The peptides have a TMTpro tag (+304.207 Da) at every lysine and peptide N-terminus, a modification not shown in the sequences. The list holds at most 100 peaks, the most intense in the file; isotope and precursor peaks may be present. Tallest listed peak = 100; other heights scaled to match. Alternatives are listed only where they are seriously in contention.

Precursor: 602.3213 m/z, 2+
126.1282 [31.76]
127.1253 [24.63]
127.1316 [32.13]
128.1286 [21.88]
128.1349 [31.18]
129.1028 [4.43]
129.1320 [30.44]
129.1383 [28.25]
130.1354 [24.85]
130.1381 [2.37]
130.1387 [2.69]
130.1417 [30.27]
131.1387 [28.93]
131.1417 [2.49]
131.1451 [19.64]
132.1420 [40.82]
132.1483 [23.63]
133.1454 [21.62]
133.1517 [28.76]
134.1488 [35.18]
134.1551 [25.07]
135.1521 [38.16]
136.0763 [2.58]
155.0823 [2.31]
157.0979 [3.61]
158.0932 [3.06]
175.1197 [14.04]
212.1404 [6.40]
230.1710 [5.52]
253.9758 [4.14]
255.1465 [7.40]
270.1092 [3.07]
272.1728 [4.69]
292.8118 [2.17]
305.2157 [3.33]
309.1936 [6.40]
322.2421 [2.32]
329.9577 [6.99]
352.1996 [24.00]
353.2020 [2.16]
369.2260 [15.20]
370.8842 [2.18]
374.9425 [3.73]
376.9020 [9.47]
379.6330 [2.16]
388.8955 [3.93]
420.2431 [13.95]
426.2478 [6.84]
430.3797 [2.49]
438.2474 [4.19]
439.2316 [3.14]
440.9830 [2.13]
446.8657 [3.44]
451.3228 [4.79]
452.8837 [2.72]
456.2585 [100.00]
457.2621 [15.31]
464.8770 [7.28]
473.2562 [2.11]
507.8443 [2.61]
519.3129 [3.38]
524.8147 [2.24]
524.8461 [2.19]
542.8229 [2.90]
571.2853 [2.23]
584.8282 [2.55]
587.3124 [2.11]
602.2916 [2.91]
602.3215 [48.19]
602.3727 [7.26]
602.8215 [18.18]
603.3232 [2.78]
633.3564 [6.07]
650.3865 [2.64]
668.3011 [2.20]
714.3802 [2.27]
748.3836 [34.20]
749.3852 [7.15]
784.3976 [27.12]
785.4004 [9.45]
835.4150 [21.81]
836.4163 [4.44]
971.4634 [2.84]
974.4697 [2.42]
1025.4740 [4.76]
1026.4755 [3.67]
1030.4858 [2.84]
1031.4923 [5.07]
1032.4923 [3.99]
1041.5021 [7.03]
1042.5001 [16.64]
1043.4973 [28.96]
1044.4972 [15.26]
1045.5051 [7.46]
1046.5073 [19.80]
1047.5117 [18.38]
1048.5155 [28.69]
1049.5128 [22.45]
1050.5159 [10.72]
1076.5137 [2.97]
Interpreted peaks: 126.1282 reporter, 127.1253 reporter, 127.1316 reporter, 128.1286 reporter, 128.1349 reporter, 129.1320 reporter, 129.1383 reporter, 130.1354 reporter, 130.1381 reporter, 130.1387 reporter, 130.1417 reporter, 131.1387 reporter, 131.1417 reporter, 131.1451 reporter, 132.1420 reporter, 132.1483 reporter, 133.1454 reporter, 133.1517 reporter, 134.1488 reporter, 134.1551 reporter, 135.1521 reporter, 158.0932 y1-NH3+, 175.1197 y1+, 255.1465 y2-NH3+, 272.1728 y2+, 305.2157 whole tag, 352.1996 y3-NH3+, 353.2020 y3-NH3+ 13C, 369.2260 y3+, 420.2431 b1+, 438.2474 y4-H2O+, 439.2316 y4-NH3+, 456.2585 y4+, 457.2621 y4+ 13C, 519.3129 b2+, 571.2853 y5+, 602.3215 precursor++, 602.8215 precursor++ 13C, 603.3232 precursor++ 13C2, 633.3564 b3+, 668.3011 y6-NH3+, 748.3836 b4+, 749.3852 b4+ 13C, 784.3976 y7+, 785.4004 y7+ 13C, 835.4150 b5+, 836.4163 b5+ 13C
Candidates, best first:
1. DVNDSPPR: 99%
Modified residues: only the fixed ones | Calculated monoisotopic mass: 1202.6216 Da | Precursor error: +5.3 ppm | Intensity explained: 73% | Cleavages seen: 7 of 7 | Residues the ladder does not order: none

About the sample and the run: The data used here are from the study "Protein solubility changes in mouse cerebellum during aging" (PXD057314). The analysed material came from Mus musculus. Digested with trypsin. For these measurements the instrument was Orbitrap Exploris 480 and fragmentation was done by HCD.